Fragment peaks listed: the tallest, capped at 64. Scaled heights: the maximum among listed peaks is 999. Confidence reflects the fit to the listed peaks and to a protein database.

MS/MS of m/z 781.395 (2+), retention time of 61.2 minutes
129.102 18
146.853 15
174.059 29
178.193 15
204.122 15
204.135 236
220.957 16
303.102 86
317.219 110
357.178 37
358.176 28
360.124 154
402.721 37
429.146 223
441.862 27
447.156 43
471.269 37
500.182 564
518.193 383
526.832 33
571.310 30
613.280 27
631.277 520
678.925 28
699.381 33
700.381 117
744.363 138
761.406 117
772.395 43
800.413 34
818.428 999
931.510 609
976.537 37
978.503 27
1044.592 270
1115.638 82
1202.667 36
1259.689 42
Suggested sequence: [Acetyl]-MEGSAILGDDTLLGK 99%
Modifications: acetylation on the N-terminus; Molecular formula: C66H112N16O25S; Theoretical neutral mass: 1560.7705 Da; Explained intensity: 89%; Taxon: Homo sapiens; Stretches of unproven order: D9-L12, G14-K15
Peak assignments: y8 at 818.428, y9 at 931.510, b5-H2O at 500.182, b6 at 631.277, b5 at 518.193, y10 at 1044.592, y2 at 204.135, b4-H2O at 429.146, b3 at 360.124, b7 at 744.363, y7 at 761.406, y3 at 317.219, b2 at 303.102, y11 at 1115.638, b4 at 447.156, p-H2O^2 at 772.395, y13 at 1259.689, y12 at 1202.667, y8-H2O at 800.413, b1 at 174.059, y1-H2O at 129.102

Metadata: The analysed material came from Homo sapiens. Peptides were fragmented with HCD.